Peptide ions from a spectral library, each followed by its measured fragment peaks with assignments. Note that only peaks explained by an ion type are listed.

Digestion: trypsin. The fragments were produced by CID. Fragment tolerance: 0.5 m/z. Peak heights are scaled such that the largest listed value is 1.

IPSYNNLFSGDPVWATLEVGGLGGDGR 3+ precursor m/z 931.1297
404.2;0.198 y4
461.2;0.415 y5 or b4
574.3;0.139 y6
631.4;0.756 y7
632.4;0.195 y7 isotope
688.4;0.973 y8
787.4;0.391 y9
788.5;0.137 y9 isotope
796.2;0.346 b14++
802.4;0.126 b7
831.6;0.316 b15++
873.2;0.257 b16-H2O++
882.2;0.257 b16++
916.5;0.450 y10
917.5;0.193 y10 isotope
949.5;0.227 b8
994.3;0.151 b18-H2O++
1003.3;0.798 b18++
1052.9;1.000 b19++
1081.4;0.670 b20++
1109.9;0.695 b21++
1166.4;0.915 y23++ or b22++
1194.9;0.808 b23++
1208.6;0.318 b11
1209.6;0.208 b11 isotope
1223.4;0.134 b24++
1404.7;0.571 b13
1405.7;0.380 b13 isotope
1661.8;0.122 b15
1662.9;0.113 b15 isotope
Match confidence: 99%

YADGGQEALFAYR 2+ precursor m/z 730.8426
338.2;0.199 y2
350.0;0.112 b3
409.2;0.491 y3
410.2;0.093 y3 isotope
556.3;1.000 y4
557.3;0.301 y4 isotope
592.3;0.131 b6
613.9;0.187 y11++
649.6;0.109 y12++
669.4;0.506 y5
670.4;0.201 y5 isotope
703.3;0.137 b7-H2O
721.6;0.374 p-H2O++
740.4;0.490 y6
741.4;0.215 y6 isotope
775.4;0.139 b8-NH3
792.3;0.153 b8
869.6;0.612 y7
870.5;0.323 y7 isotope
887.5;0.102 b9-H2O
905.4;0.318 b9
906.4;0.122 b9 isotope
997.5;0.209 y8
998.5;0.107 y8 isotope
1052.5;0.256 b10
1053.6;0.105 b10 isotope
1054.6;0.213 y9
1055.6;0.104 y9 isotope
1111.6;0.341 y10
1112.6;0.156 y10 isotope
1123.4;0.143 b11
1124.5;0.101 b11 isotope
1226.6;0.342 y11
1227.7;0.244 y11 isotope
1286.6;0.097 b12
Match confidence: 99%